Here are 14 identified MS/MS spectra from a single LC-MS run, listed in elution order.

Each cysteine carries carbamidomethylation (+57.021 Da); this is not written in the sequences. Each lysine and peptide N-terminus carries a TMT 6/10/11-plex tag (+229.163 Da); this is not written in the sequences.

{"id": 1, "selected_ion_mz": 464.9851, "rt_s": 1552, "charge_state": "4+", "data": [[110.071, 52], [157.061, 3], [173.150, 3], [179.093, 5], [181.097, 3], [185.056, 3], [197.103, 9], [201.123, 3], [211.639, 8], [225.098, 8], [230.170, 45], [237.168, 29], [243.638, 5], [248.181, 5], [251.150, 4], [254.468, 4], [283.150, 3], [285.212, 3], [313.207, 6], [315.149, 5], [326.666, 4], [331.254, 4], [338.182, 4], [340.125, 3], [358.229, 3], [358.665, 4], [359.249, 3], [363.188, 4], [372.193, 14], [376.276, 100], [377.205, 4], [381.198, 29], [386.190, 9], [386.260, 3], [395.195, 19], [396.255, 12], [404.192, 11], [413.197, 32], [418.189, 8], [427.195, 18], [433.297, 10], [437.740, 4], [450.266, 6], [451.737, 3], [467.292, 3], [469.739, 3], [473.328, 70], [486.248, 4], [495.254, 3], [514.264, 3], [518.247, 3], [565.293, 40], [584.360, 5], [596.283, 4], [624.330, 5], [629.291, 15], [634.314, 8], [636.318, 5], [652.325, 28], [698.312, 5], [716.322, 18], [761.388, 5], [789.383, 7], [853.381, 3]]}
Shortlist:
1. M(ox)HDSHLSSDEPK: almost certain
Calculated mass: 1855.9140 Da
Precursor error: -1.5 ppm
Organism: Mus musculus
Labelled peaks:
y1: 376.276
y2: 473.328
y2 2+: 237.168
b1: 377.205
b2: 514.264
b3: 629.291
b3 2+: 315.149
b4: 716.322
b4 2+: 358.665
b5: 853.381
b5 2+: 427.195
y1-NH3: 359.249
y3-H2O: 584.360
b2-CH4SO: 450.266
b3-CH4SO: 565.293
b4-CH4SO: 652.325
b4-H2O: 698.312
b5-CH4SO: 789.383
b5-H2O 2+: 418.189
b7-H2O 2+: 518.247
int SH-CO: 197.103
int LS: 201.123
int SH: 225.098
int HL: 251.150
int SHL: 338.182
int HDS: 340.125
H immonium: 110.071
intact tag: 230.170

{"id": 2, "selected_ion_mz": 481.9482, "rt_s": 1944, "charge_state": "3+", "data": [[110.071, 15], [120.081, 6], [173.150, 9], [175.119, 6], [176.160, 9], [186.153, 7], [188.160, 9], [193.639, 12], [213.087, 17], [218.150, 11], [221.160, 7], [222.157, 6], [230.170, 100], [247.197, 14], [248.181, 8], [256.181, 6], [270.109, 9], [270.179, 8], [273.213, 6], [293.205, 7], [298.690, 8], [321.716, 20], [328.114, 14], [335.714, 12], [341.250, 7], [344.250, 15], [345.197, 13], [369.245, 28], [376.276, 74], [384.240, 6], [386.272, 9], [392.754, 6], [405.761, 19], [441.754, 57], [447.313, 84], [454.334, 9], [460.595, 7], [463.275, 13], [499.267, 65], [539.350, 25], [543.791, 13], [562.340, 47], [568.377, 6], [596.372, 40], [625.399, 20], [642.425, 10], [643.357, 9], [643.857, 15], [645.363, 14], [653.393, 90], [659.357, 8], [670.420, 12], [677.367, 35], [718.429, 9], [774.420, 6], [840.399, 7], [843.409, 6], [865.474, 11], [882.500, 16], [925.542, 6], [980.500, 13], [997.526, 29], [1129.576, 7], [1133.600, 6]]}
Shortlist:
1. RLGGGPDDAK: almost certain
Calculated mass: 1442.8247 Da
Precursor error: -1.3 ppm
Organism: Mus musculus
Labelled peaks:
y1: 376.276
y2: 447.313
y3: 562.340
y4: 677.367
y5: 774.420
b1: 386.272
b1 2+: 193.639
b5: 670.420
b5 2+: 335.714
b6 2+: 384.240
b7: 882.500
b7 2+: 441.754
b8: 997.526
b8 2+: 499.267
y4-H2O: 659.357
b3-NH3: 539.350
b3-NH3 2+: 270.179
b4-NH3: 596.372
b4-NH3 2+: 298.690
b5-NH3: 653.393
b7-NH3: 865.474
b8-NH3: 980.500
a5: 642.425
int PD: 213.087
int GPD: 270.109
int PDD: 328.114
intact tag: 230.170

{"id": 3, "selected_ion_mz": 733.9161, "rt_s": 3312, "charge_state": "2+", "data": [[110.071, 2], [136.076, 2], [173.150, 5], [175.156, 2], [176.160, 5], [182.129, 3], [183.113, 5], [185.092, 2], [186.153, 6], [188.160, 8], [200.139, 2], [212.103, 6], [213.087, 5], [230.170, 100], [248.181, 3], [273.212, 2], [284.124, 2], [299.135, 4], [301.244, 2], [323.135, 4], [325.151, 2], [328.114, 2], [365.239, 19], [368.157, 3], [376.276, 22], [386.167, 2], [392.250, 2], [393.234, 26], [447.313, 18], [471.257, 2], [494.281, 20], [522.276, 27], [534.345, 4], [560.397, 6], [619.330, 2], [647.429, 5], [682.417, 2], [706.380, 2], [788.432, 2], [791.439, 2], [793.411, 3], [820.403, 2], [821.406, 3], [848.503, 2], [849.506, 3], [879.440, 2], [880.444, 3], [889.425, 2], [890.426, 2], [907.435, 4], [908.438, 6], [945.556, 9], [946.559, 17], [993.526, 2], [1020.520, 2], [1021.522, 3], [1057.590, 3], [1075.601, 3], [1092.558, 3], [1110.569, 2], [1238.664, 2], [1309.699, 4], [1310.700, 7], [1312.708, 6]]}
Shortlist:
1. YEPNSSLAK: almost certain
Calculated mass: 1465.8182 Da
Precursor error: -0.4 ppm
Labelled peaks:
y1: 376.276
y2: 447.313
y3: 560.397
y4: 647.429
y6: 848.503
y7: 945.556
b1: 393.234
b2: 522.276
b3: 619.330
b5: 820.403
b6: 907.435
b7: 1020.520
b6-H2O: 889.425
a1: 365.239
a2: 494.281
a6: 879.440
int PN: 212.103
int PNS: 299.135
int PNSS: 386.167
Y immonium: 136.076
intact tag: 230.170

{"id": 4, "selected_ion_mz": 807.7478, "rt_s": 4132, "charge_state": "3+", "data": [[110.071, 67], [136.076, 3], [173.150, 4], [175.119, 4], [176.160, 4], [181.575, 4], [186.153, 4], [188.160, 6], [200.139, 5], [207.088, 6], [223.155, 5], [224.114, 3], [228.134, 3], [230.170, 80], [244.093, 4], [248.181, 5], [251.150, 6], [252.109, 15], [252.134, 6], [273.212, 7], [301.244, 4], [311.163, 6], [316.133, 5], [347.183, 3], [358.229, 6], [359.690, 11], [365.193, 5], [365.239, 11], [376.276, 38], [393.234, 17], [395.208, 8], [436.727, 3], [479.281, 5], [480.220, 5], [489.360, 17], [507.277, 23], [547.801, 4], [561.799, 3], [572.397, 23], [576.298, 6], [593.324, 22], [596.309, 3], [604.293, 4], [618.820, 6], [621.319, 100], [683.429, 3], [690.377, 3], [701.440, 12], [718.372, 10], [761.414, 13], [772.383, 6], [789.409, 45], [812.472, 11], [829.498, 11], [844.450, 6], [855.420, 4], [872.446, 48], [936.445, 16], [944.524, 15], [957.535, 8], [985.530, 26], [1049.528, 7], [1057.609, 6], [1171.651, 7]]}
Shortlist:
1. YNNPAM(ox)LHNIDQEM(ox)LK: almost certain
Calculated mass: 2420.2234 Da
Precursor error: -0.8 ppm
Organism: Mus musculus
Labelled peaks:
y1: 376.276
y2: 489.360
b1: 393.234
b2: 507.277
b3: 621.319
b4: 718.372
b5: 789.409
b6: 936.445
b7: 1049.528
y3-CH4SO: 572.397
y4-CH4SO: 701.440
y5-CH4SO: 829.498
y6-CH4SO: 944.524
y7-CH4SO: 1057.609
y8-CH4SO: 1171.651
b3-NH3: 604.293
b5-NH3: 772.383
b6-CH4SO: 872.446
b7-CH4SO: 985.530
a1: 365.239
a2: 479.281
a3: 593.324
a4: 690.377
a5: 761.414
int NI-CO: 200.139
int LH-CO: 223.155
int HN-CO: 224.114
int NI: 228.134
int DQ: 244.093
int LH: 251.150
int HN: 252.109
int PAM(ox): 316.133
int LHN: 365.193
int HNID: 480.220
H immonium: 110.071
Y immonium: 136.076
intact tag: 230.170

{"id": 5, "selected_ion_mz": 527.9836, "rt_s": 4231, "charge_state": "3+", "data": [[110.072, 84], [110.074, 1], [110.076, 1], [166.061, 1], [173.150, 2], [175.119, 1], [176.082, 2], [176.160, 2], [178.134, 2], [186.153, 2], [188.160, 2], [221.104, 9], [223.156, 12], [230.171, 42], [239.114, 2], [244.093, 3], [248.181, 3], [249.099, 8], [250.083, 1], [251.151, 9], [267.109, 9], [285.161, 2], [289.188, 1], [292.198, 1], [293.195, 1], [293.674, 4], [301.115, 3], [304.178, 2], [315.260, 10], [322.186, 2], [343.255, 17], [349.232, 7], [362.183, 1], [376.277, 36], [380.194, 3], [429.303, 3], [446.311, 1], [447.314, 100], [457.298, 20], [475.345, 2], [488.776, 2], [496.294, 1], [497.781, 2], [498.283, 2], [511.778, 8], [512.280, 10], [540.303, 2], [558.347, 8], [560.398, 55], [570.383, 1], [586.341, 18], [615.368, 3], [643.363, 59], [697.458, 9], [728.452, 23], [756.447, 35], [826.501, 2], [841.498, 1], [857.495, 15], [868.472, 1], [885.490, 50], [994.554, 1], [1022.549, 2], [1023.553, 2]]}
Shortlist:
1. INEGLEHLAK: almost certain
Calculated mass: 1580.9292 Da
Precursor error: -0.1 ppm
Organism: Mus musculus
Labelled peaks:
y1: 376.277
y2: 447.314
y3: 560.398
y4: 697.458
y4 2+: 349.232
y5: 826.501
b1: 343.255
b2: 457.298
b3: 586.341
b4: 643.363
b5: 756.447
b6: 885.490
b7: 1022.549
b7 2+: 511.778
b6-NH3: 868.472
a1: 315.260
a2: 429.303
a3: 558.347
a4: 615.368
a5: 728.452
a6: 857.495
a7: 994.554
int HL-CO: 223.156
int EH-CO: 239.114
int NE: 244.093
int EH-H2O: 249.099
int HL: 251.151
int EH: 267.109
int NEG: 301.115
int HLA: 322.186
int LEH-H2O: 362.183
int LEH: 380.194
H immonium: 110.072
intact tag: 230.171
b7 2+ isotope: 512.280
b7 isotope: 1023.553

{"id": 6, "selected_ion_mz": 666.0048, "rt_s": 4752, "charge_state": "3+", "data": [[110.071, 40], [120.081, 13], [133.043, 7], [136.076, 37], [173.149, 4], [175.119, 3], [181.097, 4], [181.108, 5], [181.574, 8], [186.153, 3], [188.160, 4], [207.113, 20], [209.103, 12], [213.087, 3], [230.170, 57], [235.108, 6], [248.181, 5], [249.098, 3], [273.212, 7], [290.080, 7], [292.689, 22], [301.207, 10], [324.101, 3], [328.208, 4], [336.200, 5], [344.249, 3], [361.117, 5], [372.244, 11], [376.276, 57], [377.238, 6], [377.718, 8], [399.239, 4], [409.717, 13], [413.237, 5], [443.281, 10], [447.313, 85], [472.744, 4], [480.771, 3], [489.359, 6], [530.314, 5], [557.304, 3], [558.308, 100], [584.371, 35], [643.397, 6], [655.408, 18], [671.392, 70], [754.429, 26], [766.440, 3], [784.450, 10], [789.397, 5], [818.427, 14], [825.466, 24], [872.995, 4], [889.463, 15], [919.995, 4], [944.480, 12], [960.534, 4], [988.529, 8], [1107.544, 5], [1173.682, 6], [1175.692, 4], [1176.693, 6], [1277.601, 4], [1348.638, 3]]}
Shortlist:
1. AAADLM(ox)AYCEAHAK: almost certain
Calculated mass: 1994.9960 Da
Precursor error: -1.7 ppm
Organism: Mus musculus
Labelled peaks:
y1: 376.276
y2: 447.313
y3: 584.371
y3 2+: 292.689
y4: 655.408
y4 2+: 328.208
y5: 784.450
y6: 944.480
y6 2+: 472.744
y7: 1107.544
b1: 301.207
b2: 372.244
b3: 443.281
b4: 558.308
b5: 671.392
b6: 818.427
b7: 889.463
y5-H2O: 766.440
b6-CH4SO: 754.429
b7-CH4SO: 825.466
b8-CH4SO: 988.529
b10-CH4SO: 1277.601
b11-CH4SO: 1348.638
a1: 273.212
a2: 344.249
a4: 530.314
a5: 643.397
int AH-CO: 181.108
int AY-CO: 207.113
int AH: 209.103
int AY: 235.108
int CE: 290.080
int YC: 324.101
int CEA: 361.117
H immonium: 110.071
C(cam) immonium: 133.043
Y immonium: 136.076
intact tag: 230.170

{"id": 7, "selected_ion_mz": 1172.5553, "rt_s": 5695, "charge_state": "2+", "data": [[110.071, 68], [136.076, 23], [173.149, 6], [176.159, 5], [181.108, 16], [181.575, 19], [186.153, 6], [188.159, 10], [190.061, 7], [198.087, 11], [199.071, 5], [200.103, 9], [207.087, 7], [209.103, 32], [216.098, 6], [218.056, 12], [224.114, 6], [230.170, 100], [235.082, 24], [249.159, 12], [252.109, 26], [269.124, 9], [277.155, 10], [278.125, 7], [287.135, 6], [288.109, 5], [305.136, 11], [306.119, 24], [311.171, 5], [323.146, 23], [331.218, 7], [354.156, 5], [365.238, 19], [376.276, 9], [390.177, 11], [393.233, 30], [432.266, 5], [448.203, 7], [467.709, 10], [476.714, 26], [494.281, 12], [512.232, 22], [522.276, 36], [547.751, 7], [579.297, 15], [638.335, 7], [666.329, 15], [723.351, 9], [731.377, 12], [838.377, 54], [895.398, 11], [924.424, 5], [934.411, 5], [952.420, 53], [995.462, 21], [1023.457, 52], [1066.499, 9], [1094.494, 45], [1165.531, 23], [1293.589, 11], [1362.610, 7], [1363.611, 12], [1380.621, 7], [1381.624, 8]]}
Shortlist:
1. YEGSGDGGAAAQSLYIANHAY: almost certain
Calculated mass: 2343.0970 Da
Precursor error: -0.4 ppm
Organism: Mus musculus
Labelled peaks:
y3: 390.177
b1: 393.233
b2: 522.276
b3: 579.297
b4: 666.329
b5: 723.351
b6: 838.377
b7: 895.398
b8: 952.420
b9: 1023.457
b10: 1094.494
b11: 1165.531
b12: 1293.589
b13: 1380.621
b8-H2O: 934.411
b13-H2O: 1362.610
a1: 365.238
a2: 494.281
a4: 638.335
a8: 924.424
a9: 995.462
a10: 1066.499
int HA-CO: 181.108
int QS-H2O: 198.087
int AQ: 200.103
int HA: 209.103
int QS: 216.098
int NH-CO: 224.114
int LY-CO: 249.159
int NH: 252.109
int AQS-H2O: 269.124
int LY: 277.155
int AQS: 287.135
int ANH: 323.146
H immonium: 110.071
Y immonium: 136.076
intact tag: 230.170
b13-H2O isotope: 1363.611
b13 isotope: 1381.624

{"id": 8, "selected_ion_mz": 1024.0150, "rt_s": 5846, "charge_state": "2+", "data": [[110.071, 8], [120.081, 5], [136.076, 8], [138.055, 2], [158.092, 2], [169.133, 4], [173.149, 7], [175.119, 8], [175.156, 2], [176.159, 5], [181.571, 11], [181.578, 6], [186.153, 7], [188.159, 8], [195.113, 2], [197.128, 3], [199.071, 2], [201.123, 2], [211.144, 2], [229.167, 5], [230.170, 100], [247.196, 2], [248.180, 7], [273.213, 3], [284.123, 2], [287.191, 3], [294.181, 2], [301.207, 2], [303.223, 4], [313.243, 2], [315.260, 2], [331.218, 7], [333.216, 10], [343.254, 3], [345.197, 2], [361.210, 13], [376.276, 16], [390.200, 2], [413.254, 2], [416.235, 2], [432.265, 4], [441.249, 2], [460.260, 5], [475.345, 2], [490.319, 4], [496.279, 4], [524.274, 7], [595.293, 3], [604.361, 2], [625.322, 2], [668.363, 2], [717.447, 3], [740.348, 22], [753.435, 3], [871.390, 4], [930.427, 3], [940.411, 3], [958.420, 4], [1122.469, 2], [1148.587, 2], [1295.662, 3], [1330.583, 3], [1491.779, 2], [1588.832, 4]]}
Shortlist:
1. MYTDMSVSADLNNK: almost certain
Calculated mass: 2046.0168 Da
Precursor error: -0.6 ppm
Organism: Mus musculus
Labelled peaks:
y1: 376.276
y2: 490.319
y3: 604.361
y4: 717.447
b1: 361.210
b2: 524.274
b3: 625.322
b4: 740.348
b5: 871.390
b6: 958.420
b10: 1330.583
b6-H2O: 940.411
a1: 333.216
a2: 496.279
a6: 930.427
Y immonium: 136.076
intact tag: 230.170
Likely interfering peptide: TEPPVFTAASSNSELIR (2+), giving y1 175.119, b2 460.260, b5 753.435, y11 1148.587, y12 1295.662, y14 1491.779, y15 1588.832

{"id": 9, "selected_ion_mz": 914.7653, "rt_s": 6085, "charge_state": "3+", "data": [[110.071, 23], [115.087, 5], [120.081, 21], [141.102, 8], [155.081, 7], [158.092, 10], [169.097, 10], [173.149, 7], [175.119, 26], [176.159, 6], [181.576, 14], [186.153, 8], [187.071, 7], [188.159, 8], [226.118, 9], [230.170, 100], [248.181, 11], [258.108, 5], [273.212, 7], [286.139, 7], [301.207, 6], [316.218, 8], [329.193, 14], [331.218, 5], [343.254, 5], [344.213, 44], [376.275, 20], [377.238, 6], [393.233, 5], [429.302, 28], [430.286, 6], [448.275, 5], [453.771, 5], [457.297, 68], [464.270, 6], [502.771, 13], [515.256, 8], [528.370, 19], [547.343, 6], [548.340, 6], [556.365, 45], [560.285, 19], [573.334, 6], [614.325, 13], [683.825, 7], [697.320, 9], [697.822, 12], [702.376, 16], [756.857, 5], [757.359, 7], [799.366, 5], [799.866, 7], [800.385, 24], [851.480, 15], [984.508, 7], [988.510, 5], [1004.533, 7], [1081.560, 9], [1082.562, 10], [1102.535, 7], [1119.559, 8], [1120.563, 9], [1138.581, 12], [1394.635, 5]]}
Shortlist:
1. FGRELGDDCNFGPALGEVGEAM(ox)R: highly likely
Calculated mass: 2741.2740 Da
Precursor error: +0.0 ppm
Organism: Mus musculus
Labelled peaks:
y1: 175.119
b1: 377.238
b7: 1004.533
b7 2+: 502.771
b8: 1119.559
b8 2+: 560.285
b10 2+: 697.320
b12 2+: 799.366
y1-NH3: 158.092
y3-CH4SO: 329.193
y5-CH4SO: 515.256
y6-CH4SO: 614.325
y8-CH4SO: 800.385
y10-CH4SO: 984.508
y11-CH4SO: 1081.560
y12-CH4SO: 1138.581
b3-NH3: 573.334
b4-NH3: 702.376
b8-NH3: 1102.535
F immonium: 120.081
intact tag: 230.170
b10 2+ isotope: 697.822
b12 2+ isotope: 799.866
y11-CH4SO isotope: 1082.562
b8 isotope: 1120.563

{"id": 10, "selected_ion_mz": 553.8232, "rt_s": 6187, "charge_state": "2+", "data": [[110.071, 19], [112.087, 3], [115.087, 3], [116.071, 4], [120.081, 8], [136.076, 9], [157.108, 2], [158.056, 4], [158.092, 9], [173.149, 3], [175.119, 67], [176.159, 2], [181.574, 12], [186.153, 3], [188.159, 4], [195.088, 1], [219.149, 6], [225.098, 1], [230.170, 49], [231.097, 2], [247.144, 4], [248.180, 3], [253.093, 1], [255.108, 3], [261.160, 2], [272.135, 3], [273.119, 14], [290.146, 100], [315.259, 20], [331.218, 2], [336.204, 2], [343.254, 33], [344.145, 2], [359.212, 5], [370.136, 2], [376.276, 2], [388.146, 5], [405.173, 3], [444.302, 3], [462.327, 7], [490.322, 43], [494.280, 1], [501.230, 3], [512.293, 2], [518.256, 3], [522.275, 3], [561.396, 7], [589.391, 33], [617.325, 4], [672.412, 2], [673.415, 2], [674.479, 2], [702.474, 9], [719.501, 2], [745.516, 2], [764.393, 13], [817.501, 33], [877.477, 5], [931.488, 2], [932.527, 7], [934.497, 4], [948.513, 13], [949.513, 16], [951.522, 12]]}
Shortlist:
1. LFVLDDR: almost certain
Calculated mass: 1105.6334 Da
Precursor error: -1.4 ppm
Organism: Mus musculus
Labelled peaks:
y1: 175.119
y2: 290.146
y3: 405.173
y4: 518.256
y5: 617.325
y6: 764.393
b1: 343.254
b2: 490.322
b3: 589.391
b4: 702.474
b5: 817.501
b6: 932.527
y1-H2O: 157.108
y1-NH3: 158.092
y2-H2O: 272.135
y2-NH3: 273.119
y3-NH3: 388.146
y4-NH3: 501.230
a1: 315.259
a2: 462.327
a3: 561.396
a4: 674.479
int FV-CO: 219.149
int FV: 247.144
int LDD: 344.145
R-NH3 immonium: 112.087
F immonium: 120.081
intact tag: 230.170

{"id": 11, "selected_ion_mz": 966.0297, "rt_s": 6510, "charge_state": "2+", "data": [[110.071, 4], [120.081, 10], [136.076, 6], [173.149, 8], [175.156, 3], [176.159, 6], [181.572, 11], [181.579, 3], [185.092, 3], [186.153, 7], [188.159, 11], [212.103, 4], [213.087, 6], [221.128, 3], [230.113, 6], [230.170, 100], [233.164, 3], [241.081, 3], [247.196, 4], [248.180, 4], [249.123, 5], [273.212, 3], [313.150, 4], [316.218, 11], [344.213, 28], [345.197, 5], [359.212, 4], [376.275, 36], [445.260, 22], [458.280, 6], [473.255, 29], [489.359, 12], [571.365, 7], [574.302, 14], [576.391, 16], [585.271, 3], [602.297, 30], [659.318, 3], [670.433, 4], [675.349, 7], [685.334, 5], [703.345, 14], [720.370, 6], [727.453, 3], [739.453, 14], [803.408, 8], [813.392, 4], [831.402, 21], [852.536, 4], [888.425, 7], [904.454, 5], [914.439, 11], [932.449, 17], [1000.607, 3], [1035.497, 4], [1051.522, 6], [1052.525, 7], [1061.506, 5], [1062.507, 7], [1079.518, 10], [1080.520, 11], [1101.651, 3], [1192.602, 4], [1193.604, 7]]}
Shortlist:
1. NEETQTFIYSLK: almost certain
Calculated mass: 1930.0453 Da
Precursor error: -0.3 ppm
Organism: Mus musculus
Labelled peaks:
y1: 376.275
y2: 489.359
y3: 576.391
y4: 739.453
y5: 852.536
b1: 344.213
b2: 473.255
b3: 602.297
b4: 703.345
b5: 831.402
b6: 932.449
b7: 1079.518
b8: 1192.602
b3-NH3: 585.271
b4-H2O: 685.334
b5-H2O: 813.392
b6-H2O: 914.439
b7-H2O: 1061.506
a1: 316.218
a2: 445.260
a3: 574.302
a4: 675.349
a5: 803.408
a6: 904.454
a7: 1051.522
int TQ-H2O: 212.103
int TF-CO: 221.128
int TQ: 230.113
int TF: 249.123
F immonium: 120.081
Y immonium: 136.076
intact tag: 230.170
a7 isotope: 1052.525
b7-H2O isotope: 1062.507
b7 isotope: 1080.520

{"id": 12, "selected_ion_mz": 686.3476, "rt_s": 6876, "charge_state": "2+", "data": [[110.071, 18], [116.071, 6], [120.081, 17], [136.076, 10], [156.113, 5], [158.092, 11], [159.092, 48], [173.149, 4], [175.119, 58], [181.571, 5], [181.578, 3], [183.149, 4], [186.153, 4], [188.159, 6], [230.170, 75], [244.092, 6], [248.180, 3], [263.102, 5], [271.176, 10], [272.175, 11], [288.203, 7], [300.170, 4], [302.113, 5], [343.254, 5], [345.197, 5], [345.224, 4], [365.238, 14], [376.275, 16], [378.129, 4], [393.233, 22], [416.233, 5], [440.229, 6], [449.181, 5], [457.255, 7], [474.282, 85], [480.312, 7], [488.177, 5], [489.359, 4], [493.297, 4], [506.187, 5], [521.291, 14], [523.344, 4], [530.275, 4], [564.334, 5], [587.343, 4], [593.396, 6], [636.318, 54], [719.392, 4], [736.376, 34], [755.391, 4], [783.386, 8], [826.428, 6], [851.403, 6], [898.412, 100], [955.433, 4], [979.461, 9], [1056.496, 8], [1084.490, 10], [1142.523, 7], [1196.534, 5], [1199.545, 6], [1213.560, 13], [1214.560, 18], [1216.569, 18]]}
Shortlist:
1. YQDFDWLR: almost certain
Calculated mass: 1370.6822 Da
Precursor error: -1.1 ppm
Organism: Mus musculus
Labelled peaks:
y1: 175.119
y2: 288.203
y3: 474.282
y5: 736.376
y6: 851.403
y7: 979.461
b1: 393.233
b2: 521.291
b3: 636.318
b4: 783.386
b5: 898.412
b6: 1084.490
y1-NH3: 158.092
y2-NH3: 271.176
y3-NH3: 457.255
a1: 365.238
a2: 493.297
a4: 755.391
a6: 1056.496
int QD: 244.092
int DF: 263.102
int WL-CO: 272.175
int WL: 300.170
int DW: 302.113
int DFD: 378.129
int FDW: 449.181
int QDFD: 506.187
F immonium: 120.081
Y immonium: 136.076
W immonium: 159.092
intact tag: 230.170

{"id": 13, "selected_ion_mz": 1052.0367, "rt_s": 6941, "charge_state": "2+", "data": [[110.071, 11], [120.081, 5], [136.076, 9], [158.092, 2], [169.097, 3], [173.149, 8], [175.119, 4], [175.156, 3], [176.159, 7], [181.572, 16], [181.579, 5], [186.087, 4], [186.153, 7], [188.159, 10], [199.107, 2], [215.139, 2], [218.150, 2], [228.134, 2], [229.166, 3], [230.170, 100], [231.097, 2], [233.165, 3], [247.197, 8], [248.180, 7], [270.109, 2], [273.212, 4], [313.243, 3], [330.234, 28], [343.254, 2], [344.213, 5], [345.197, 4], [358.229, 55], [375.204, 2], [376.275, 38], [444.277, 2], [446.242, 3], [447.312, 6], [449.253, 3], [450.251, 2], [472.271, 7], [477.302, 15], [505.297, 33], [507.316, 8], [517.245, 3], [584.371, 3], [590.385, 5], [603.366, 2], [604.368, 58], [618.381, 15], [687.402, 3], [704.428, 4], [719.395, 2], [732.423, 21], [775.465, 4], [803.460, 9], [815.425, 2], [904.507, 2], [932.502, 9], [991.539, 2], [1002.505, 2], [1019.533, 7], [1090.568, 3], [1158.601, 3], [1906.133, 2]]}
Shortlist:
1. QFLNAESAYMDPMK: almost certain
Calculated mass: 2102.0582 Da
Precursor error: +0.3 ppm
Organism: Mus musculus
Labelled peaks:
y1: 376.275
y2: 507.316
y3: 604.368
y4: 719.395
b1: 358.229
b2: 505.297
b3: 618.381
b4: 732.423
b5: 803.460
b6: 932.502
b7: 1019.533
b8: 1090.568
b7-NH3: 1002.505
a1: 330.234
a2: 477.302
a3: 590.385
a4: 704.428
a5: 775.465
a6: 904.507
a7: 991.539
int NA-CO: 158.092
int NA: 186.087
int LN: 228.134
int FLN: 375.204
int FLNA: 446.242
F immonium: 120.081
Y immonium: 136.076
intact tag: 230.170

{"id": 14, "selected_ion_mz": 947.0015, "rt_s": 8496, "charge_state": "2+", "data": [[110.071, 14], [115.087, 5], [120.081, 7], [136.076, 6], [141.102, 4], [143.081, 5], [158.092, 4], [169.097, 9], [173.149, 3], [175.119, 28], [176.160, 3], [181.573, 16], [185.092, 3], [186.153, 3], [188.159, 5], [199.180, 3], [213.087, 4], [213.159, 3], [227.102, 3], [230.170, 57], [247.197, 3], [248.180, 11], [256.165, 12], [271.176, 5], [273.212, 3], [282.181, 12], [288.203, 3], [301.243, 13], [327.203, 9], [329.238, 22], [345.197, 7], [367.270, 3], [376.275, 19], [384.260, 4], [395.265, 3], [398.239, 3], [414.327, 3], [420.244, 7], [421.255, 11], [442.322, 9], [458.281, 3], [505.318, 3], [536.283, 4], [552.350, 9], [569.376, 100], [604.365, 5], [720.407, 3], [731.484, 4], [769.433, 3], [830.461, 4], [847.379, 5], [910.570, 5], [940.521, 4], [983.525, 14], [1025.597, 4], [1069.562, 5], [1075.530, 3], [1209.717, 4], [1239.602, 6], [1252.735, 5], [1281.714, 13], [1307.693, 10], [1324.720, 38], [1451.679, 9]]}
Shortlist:
1. VIPDCSLTLEDFVR: highly likely
Calculated mass: 1891.9916 Da
Precursor error: -1.7 ppm
Organism: Mus musculus
Labelled peaks:
y1: 175.119
y3: 421.255
y4: 536.283
y10: 1239.602
y12: 1451.679
b1: 329.238
b2: 442.322
y1-NH3: 158.092
a1: 301.243
a2: 414.327
F immonium: 120.081
intact tag: 230.170

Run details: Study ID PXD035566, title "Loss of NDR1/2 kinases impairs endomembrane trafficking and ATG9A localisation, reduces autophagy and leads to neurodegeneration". The sample was obtained from Mus musculus. The sample: strain: C57BL/6J background; material: hippocampus; time: postnatal day 20; extract: total proteome (phospho-enrichment flow-through), high-pH reversed-phase fraction; tmt mix: 5 control and 5 Ndr1/2 double knockout hippocampi; fraction: high-pH fraction 4. Proteins were subjected to digestion with trypsin. Instrument: Orbitrap Eclipse, HCD.